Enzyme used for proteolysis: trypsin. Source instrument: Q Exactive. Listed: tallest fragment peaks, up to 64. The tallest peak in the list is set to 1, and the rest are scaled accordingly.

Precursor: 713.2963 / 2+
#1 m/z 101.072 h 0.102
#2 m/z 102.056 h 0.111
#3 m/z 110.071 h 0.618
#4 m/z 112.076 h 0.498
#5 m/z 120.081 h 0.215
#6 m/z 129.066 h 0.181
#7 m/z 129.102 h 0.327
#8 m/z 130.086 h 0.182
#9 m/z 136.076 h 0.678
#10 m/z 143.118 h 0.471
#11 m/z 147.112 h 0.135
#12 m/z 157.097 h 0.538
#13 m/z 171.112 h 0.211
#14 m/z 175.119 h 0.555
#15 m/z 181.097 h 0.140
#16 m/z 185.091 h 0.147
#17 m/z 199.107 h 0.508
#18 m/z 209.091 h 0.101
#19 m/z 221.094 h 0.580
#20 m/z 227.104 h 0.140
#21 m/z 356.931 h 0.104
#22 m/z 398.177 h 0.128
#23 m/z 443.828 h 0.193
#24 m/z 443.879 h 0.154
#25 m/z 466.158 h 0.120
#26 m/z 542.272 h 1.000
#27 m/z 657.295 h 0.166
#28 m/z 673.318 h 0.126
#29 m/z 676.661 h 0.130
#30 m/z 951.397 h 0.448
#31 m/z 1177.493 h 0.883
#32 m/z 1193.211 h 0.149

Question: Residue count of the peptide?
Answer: Residues: 11.

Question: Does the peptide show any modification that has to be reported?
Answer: The answer is yes: oxidation on M1.

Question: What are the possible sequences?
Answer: {"M(ox)TPEYMDGYFR": "near certain"}

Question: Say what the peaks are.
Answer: {"102.06": "imm. E", "120.08": "imm. F", "136.08": "imm. Y", "171.11": "int(TP-CO)", "175.12": "y1", "181.10": "int(TP-H2O)", "185.09": "b2-CH4SO", "199.11": "int(TP)", "209.09": "int(PE-H2O)", "221.09": "a2", "227.10": "int(PE)", "542.27": "y4", "657.30": "y5", "951.40": "y7", "1177.49": "y9"}